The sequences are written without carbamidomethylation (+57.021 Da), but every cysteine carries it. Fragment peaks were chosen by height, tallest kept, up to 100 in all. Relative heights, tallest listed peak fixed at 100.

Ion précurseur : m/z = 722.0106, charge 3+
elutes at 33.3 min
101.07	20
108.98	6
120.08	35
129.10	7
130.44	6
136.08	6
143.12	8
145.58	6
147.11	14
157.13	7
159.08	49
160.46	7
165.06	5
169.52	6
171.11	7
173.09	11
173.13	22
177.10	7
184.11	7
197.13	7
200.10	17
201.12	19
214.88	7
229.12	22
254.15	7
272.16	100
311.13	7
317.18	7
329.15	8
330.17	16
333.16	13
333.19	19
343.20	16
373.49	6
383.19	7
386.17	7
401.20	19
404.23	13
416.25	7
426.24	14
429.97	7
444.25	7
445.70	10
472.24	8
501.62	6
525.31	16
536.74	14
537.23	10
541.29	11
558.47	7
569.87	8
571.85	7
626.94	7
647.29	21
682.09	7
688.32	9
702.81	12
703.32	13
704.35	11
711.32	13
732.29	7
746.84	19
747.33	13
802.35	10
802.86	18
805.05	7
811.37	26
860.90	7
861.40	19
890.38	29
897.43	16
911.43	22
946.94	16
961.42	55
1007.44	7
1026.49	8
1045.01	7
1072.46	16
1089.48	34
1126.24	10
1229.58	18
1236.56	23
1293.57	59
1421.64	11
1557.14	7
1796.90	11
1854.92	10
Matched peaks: {"y_1": 147.11, "y_2": 333.19, "y_3": 404.23, "y_4": 541.29, "y_5": 688.32, "y_7": 890.38, "y_7++": 445.70, "y_8": 961.42, "y_9": 1089.48, "y_10": 1236.56, "y_11": 1293.57, "y_11++": 647.29, "y_12": 1421.64, "y_12++": 711.32, "y_13++": 746.84, "y_14++": 811.37, "y_15++": 860.90, "y_16++": 911.43, "y_17++": 946.94, "b_2": 159.08, "b_3": 272.16, "b_4": 343.20, "b_5": 444.25, "y_1-H2O": 129.10, "y_8-CH4SO": 897.43, "y_9-NH3": 1072.46, "y_11-CH4SO": 1229.58, "y_12-NH3++": 702.81, "y_14-H2O++": 802.35, "y_14-NH3++": 802.86, "b_3-H2O": 254.15, "b_5-H2O": 426.24, "b_6-H2O": 525.31, "a_5": 416.25, "GL-CO internal": 143.12, "GL internal": 171.11, "AT internal": 173.09, "TV-CO internal": 173.13, "AQ internal": 200.10, "TV internal": 201.12, "VE internal": 229.12, "EAQ-H2O internal": 311.13, "EAQ internal": 329.15, "TVE internal": 330.17, "QGF internal": 333.16, "EAQG internal": 386.17, "ATVE internal": 401.20, "Q immonium": 101.07, "F immonium": 120.08}
Ranked matches: {"TGLATVEAQGFQASDM[Oxidation]HAWK": "99%"}
Calculated mass: 2163.0055 Da; Matched intensity: 76%; Cleavages seen: 17 of 19; Taxon: Homo sapiens; Observed mass: 2163.010 Da; Order not shown by the fragments: T1-G2, S14-D15

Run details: Sample source (organism): Homo sapiens. Enzymatic digestion was performed using trypsin. Fragmentation technique: HCD.